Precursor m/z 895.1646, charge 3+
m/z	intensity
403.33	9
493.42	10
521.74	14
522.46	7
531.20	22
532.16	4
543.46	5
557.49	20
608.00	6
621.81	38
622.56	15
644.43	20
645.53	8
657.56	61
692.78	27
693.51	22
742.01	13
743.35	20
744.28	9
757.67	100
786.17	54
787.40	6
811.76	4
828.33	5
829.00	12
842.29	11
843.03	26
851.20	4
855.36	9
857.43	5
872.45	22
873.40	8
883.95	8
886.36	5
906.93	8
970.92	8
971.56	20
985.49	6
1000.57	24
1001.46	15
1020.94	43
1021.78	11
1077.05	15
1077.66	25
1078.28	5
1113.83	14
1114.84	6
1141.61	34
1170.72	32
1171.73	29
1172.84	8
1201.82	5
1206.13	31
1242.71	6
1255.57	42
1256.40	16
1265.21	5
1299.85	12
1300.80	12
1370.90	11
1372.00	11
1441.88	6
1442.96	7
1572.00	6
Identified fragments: 403.33 y3 +EVR, 531.20 y4 +Q, 743.35 y6 +VL, 872.45 y7 +E, 1000.57 y8 +Q, 1170.72 y10 +GL, 1299.85 y11 +E, 1370.90 y12 +A, 1441.88 y13 +A, 857.43 b5, 493.42 b7++ +GA, 521.74 b8++ +G, 1242.71 b10 +AE, 621.81 b10++, 657.56 b11++ +A, 692.78 b12++ +A, 757.67 b13++ +E, 842.29 b15++ +GL, 906.93 b16++ +Q, 970.92 b17++ +E, 1077.05 b19++ +VL, 1141.61 b20++ +Q, 1206.13 b21++ +E, 1255.57 b22++ +V, 855.36 y7-NH3, 557.49 b9++ or y9++, 644.43 y5 or b2, 786.17 y14++ or b14++, 1020.94 y21++ or b18++, 1113.83 b9 or y9, 532.16 y4 isotope, 744.28 y6 isotope, 873.40 y7 isotope, 1001.46 y8 isotope, 1171.73 y10 isotope, 1300.80 y11 isotope, 1372.00 y12 isotope
Top hit: (+229.16)-K(+229.16)GAAAGAGAEAAEGLQEVLQEVR
Probability: 99%
Chemical formula: C109[13C]8H197N31[15N]2O38 | Error: +0.5 ppm | Intensity explained: 75% | Backbone bonds with an ion: 14 of 22 | Source protein: Linear gramicidin synthase subunit C (PAPYR_2616, A0ABQ8UQN4) | Taxon: Paratrimastix pyriformis

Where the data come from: The sample was sourced from Paratrimastix pyriformis. The protein sample was treated with trypsin for digestion. Spectra were acquired by CID fragmentation; the instrument was Orbitrap Fusion. The fragment scans are low resolution (about ±0.5 m/z).